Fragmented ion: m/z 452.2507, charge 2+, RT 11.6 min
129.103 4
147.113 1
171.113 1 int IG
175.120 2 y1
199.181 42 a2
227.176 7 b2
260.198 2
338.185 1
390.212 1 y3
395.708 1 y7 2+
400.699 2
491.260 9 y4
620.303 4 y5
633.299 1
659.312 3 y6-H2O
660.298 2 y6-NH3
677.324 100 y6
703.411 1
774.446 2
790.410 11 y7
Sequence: LIGETNTR - almost certain
PTMs: none | Molecular formula: C37H66N12O14 | Monoisotopic mass: 902.4821 Da | Error: +5.2 ppm | Intensity explained: 93% | Bonds covered: 6 of 7 | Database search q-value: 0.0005 | Protein match: Chemotaxis protein (C3Y92_12585, A0A4P6HLF4) | Location: 126-133 | Order not fixed by the main ion series: N6-T7

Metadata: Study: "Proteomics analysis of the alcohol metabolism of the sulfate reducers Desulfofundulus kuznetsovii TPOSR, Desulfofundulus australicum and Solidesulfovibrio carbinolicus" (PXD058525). Sample conditions: material: cells; genotype: wild type; treatment: electron donor: methanol; dose: 20 mM; medium: sulfate basal medium with cobalt and vitamin B12; time: mid-exponential phase. The digesting enzyme was trypsin. Instrument: Orbitrap Exploris 480 (fragmentation by HCD).